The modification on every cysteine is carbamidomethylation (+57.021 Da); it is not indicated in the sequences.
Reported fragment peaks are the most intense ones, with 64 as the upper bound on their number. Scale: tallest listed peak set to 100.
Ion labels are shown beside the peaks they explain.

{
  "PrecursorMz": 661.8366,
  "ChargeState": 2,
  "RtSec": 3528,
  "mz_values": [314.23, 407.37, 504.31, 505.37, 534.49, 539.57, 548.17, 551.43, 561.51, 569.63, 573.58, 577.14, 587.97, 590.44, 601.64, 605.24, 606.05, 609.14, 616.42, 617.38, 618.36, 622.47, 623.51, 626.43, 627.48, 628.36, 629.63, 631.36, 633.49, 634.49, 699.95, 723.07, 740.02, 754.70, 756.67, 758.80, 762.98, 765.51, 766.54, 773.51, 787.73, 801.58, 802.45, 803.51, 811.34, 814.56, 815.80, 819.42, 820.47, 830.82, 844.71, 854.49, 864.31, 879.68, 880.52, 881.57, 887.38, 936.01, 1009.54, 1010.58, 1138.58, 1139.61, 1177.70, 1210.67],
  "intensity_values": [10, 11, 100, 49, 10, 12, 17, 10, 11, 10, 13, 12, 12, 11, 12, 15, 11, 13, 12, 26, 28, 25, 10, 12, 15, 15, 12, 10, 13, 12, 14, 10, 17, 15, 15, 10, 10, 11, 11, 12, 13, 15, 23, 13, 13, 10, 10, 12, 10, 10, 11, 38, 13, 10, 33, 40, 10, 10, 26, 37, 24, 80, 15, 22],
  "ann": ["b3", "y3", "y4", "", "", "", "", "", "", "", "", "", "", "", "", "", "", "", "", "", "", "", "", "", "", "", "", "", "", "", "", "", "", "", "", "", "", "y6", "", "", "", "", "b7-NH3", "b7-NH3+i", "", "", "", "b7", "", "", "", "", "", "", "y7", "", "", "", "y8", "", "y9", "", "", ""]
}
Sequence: IAEES(fo)NFPFIK
Confidence: fairly high, 90%
Monoisotopic mass: 1321.6554 Da
Precursor error: +2.4 ppm
Matched intensity: 23%
Cleavages seen: 6 of 10
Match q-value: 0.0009

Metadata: Organisms in this study: Mus musculus and Rattus norvegicus. Experimental condition: material: brain membrane fraction; treatment: affinity purification with anti-GBRG2; method: Orbitrap Elite, CID top10. The protease here was trypsin. Fragment masses are of low resolution, good to about 0.5 m/z.